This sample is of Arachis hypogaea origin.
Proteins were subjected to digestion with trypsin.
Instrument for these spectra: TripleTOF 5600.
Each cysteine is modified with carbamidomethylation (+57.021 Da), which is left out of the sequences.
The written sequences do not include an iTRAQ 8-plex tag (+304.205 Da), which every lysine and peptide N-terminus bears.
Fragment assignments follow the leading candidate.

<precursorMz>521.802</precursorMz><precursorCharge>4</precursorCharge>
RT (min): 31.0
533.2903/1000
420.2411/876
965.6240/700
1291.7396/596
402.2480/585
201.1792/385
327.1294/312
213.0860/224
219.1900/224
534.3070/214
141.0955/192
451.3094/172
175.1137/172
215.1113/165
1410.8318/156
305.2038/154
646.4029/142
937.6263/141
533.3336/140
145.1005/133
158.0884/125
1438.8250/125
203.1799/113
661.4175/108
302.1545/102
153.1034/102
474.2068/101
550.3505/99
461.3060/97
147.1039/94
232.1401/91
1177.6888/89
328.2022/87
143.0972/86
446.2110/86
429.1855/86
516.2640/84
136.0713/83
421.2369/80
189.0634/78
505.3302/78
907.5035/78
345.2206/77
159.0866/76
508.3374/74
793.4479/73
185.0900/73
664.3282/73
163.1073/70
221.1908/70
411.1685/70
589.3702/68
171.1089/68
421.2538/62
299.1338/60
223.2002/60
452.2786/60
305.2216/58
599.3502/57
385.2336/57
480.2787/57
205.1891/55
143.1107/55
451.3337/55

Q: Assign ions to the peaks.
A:
- y_2, 232.1401
- y_3, 345.2206
- y_4, 402.2480
- y_5, 533.2903
- y_7, 793.4479
- b_1, 420.2411
- b_2, 533.3336
- b_3, 965.6240
- b_5, 1177.6888
- b_6, 1291.7396
- b_7, 1438.8250
- y_2-NH3, 215.1113
- y_3-NH3, 328.2022
- y_5-NH3, 516.2640
- a_2, 505.3302
- a_3, 937.6263
- a_7, 1410.8318
- int. PD, 213.0860
- int. LMG, 302.1545
- int. PDN, 327.1294

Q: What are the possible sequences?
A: DIKPDNFLMGLGR 90%; or DLKPDNFLMGLGR 10%
I/L variants: identical fragment masses.

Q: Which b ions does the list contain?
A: b1, b2, b3, b5, b6 and b7.